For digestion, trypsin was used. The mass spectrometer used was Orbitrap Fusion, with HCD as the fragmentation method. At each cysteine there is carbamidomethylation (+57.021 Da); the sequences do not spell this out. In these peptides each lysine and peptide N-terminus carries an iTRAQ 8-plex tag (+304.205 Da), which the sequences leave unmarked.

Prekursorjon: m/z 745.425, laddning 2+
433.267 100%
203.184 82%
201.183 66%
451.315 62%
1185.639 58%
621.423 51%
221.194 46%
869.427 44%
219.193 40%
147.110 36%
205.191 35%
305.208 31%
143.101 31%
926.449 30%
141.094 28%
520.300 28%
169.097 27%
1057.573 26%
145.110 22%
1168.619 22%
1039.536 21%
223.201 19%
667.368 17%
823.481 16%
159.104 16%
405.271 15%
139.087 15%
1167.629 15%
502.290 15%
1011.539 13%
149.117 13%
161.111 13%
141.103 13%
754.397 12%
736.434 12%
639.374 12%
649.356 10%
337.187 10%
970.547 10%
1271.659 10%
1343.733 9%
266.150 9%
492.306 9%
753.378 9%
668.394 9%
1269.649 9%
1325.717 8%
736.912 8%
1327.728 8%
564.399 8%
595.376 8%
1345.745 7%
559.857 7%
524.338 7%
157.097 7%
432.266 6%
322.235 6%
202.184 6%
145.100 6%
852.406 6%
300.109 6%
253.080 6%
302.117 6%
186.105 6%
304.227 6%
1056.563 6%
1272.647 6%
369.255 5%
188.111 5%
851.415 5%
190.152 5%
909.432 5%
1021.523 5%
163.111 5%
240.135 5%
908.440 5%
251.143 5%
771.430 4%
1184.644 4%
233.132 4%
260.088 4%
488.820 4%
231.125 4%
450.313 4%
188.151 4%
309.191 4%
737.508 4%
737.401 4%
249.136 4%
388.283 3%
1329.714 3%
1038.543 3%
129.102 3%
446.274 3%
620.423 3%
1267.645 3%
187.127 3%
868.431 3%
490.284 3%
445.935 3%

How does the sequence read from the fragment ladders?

Given a precursor m/z of 745.425 and a charge of 2+, the neutral mass equals 1488.835 Da.

From a start of water plus a proton (19.018), the y ions read from the C-terminal end:
y1 451.315: +432.297 = K(+304.21)
y2 564.399: +113.084 = L/I
y3 621.423: +57.024 = G
y5 823.481: +202.058 = a gap, perhaps A + M, or D + S
y6 970.547: +147.066 = F
y7 1057.573: +87.026 = S
Remaining mass between the last y ion and MH+: 432.27 = Q with the terminal +304.21

Here is the b series, read from the N-terminus and starting from a proton (1.007):
b1 433.267: +432.260 = Q with the terminal +304.21
b2 520.300: +87.033 = S
b3 667.368: +147.068 = F
b4 754.397: +87.029 = S
b5 869.427: +115.030 = D
b6 926.449: +57.022 = G
b7 1039.536: +113.087 = L/I
Last b -> MH+ - H2O (whole peptide): 432.30 = K(+304.21)

The assignment is QSFSDGLK, and calculation gives its mass as 1488.840 Da. Telling L from I takes more than these masses.

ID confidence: 0.99
Marked peaks:
* 451.315 = y1
* 564.399 = y2
* 621.423 = y3
* 823.481 = y5
* 970.547 = y6
* 1057.573 = y7
* 433.267 = b1
* 520.300 = b2
* 667.368 = b3
* 754.397 = b4
* 869.427 = b5
* 926.449 = b6
* 1039.536 = b7
* 502.290 = b2-H2O
* 649.356 = b3-H2O
* 851.415 = b5-H2O
* 852.406 = b5-NH3
* 908.440 = b6-H2O
* 909.432 = b6-NH3
* 1021.523 = b7-H2O
* 405.271 = a1
* 492.306 = a2
* 639.374 = a3
* 1011.539 = a7
* 736.912 = p-NH3++
* 260.088 = SDG internal
* 305.208 = tag ion